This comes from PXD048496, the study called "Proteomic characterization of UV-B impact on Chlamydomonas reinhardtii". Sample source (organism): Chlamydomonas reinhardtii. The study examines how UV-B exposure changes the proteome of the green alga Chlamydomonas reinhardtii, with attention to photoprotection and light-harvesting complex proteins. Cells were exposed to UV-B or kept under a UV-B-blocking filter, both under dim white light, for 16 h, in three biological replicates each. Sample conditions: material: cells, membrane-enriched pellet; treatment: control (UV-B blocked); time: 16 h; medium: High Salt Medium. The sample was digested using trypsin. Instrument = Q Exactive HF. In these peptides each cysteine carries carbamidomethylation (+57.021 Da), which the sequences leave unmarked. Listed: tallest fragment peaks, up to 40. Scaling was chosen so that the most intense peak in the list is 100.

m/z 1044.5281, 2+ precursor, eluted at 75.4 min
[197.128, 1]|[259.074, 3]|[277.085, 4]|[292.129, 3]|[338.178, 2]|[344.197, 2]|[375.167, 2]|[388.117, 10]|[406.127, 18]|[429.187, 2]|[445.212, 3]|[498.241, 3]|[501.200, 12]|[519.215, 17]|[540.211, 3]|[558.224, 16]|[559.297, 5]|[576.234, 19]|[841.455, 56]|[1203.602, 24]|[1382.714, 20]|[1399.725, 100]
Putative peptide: [Formyl]-M[Oxidation]TELGIPVFNTPGANANAVK (35%); none of these (65%)
Precursor neutral mass: 2087.042 Da
What each peak is: {"y14": 1399.73, "y9": 841.46, "y12": 1203.60, "y14-17": 1382.71, "b5": 576.23, "b3": 406.13, "b4": 519.22, "b5-18": 558.22, "b4-18": 501.20, "b3-18": 388.12, "b2": 277.09, "b2-18": 259.07, "internal PVF": 344.20, "internal PV": 197.13}